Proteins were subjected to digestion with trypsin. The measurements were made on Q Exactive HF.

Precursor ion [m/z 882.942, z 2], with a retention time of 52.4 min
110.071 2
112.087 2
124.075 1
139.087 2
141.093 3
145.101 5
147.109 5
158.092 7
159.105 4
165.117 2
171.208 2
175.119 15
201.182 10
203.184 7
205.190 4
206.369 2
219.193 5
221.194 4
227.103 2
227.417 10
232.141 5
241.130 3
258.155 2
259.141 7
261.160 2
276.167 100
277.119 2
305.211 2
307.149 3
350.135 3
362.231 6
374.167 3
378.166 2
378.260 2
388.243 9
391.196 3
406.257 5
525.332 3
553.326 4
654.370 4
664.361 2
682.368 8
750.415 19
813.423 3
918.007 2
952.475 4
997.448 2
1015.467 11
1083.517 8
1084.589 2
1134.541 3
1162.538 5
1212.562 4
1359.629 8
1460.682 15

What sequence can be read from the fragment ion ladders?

Precursor record: m/z 882.942 | charge 2+ | neutral mass 1763.869 Da.

y series, read from the C-terminus, beginning at water plus a proton (19.018):
y1 175.119: +156.101 = R
y2 276.167: +101.048 = T
y3 391.196: +115.029 = D
y 750.415: +359.219 = an open gap
y 952.475: +202.060 = possibly A + M, or D + S (order not shown)
y 1083.517: +131.042 = M
y 1212.562: +129.045 = E
y 1359.629: +147.067 = F
From the last y ion to the whole peptide (MH+): 405.25 = T with the terminal +304.21

b series, N-terminal end first, starting from the mass of a proton (1.007):
b1 406.257: +405.250 = T with the terminal +304.21
b2 553.326: +147.069 = F
b3 682.368: +129.042 = E
b4 813.423: +131.055 = M
b6 1015.467: +202.044 = possibly D + S (order not shown)
b7 1162.538: +147.071 = F

Between the cleavages of b 1162.538 and y 391.196, by the precursor mass: 212.15 = possibly L/I + V (order not shown)

Together the steps give (itraq8)-TFEM[202.044 Da]F[212.15 Da]DTR, with each open stretch written as its mass.

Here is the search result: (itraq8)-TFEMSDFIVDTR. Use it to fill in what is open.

SD accounts for the 202.044 gap (calc. 202.059).
IV accounts for the 212.15 gap (calc. 212.152).
Whole peptide: calculated 1763.871 Da, measured 1763.869.

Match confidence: very strong, 99%
Fragment annotation: 112.09 imm(R-NH3), 158.09 y1-NH3, 175.12 y1, 258.16 y2-H2O, 259.14 y2-NH3, 261.16 int. FI, 276.17 y2, 277.12 int. FE, 305.21 intact tag, 350.14 int. SDF, 374.17 y3-NH3, 378.26 a1, 391.20 y3, 406.26 b1, 525.33 a2, 553.33 b2, 654.37 a3, 664.36 b3-H2O, 682.37 b3, 750.42 y6, 813.42 b4, 952.48 y8, 997.45 b6-H2O, 1015.47 b6, 1083.52 y9, 1134.54 a7, 1162.54 b7, 1212.56 y10, 1359.63 y11